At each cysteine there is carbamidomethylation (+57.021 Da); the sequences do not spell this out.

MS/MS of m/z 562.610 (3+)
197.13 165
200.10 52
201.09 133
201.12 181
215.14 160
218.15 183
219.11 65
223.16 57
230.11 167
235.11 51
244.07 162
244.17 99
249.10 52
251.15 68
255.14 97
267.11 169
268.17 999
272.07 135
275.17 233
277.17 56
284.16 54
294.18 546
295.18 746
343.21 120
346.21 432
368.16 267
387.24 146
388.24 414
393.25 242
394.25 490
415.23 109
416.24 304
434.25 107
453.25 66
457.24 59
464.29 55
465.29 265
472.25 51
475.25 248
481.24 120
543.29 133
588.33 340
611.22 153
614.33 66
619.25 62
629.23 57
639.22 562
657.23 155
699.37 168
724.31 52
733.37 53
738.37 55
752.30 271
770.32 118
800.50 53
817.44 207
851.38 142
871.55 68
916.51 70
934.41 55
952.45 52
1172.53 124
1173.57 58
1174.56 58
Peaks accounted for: y2 at 218.15 | y3 at 275.17 | y4 at 346.21 | y5 at 475.25 | y6 at 588.33 | y8 at 817.44 | y9 at 916.51 | b5 at 657.23 | b6 at 770.32 | y2-NH3 at 201.12 | y5-H2O at 457.24 | y7-NH3 at 699.37 | b2-H2O at 272.07 | b5-H2O at 639.22 | b6-H2O at 752.30 | b7-H2O at 851.38 | internal AGA at 200.10 | internal TEH at 368.16 | internal TEHI at 481.24
First choice: ECTEHIVTQLEAGAK
Confidence: 99%
Other contenders: none
Share of listed intensity explained: 35%; Bond coverage: 8 of 14; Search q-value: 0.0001; Order not shown by the fragments: E1-H5, T8-Q9, A14-K15

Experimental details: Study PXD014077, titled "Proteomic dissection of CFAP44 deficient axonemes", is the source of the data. The sample was obtained from Leishmania mexicana MHOM/GT/2001/U1103. Sample conditions: strain: MHOM/GT/2001/U1103 Cas9 T7; material: flagellar skeletons (axonemes) of promastigotes; genotype: parental (Cas9 T7); extract: detergent- and salt-insoluble flagellar skeleton fraction. Enzyme used for proteolysis: trypsin. Mass spectrometer Q Exactive, fragmentation HCD.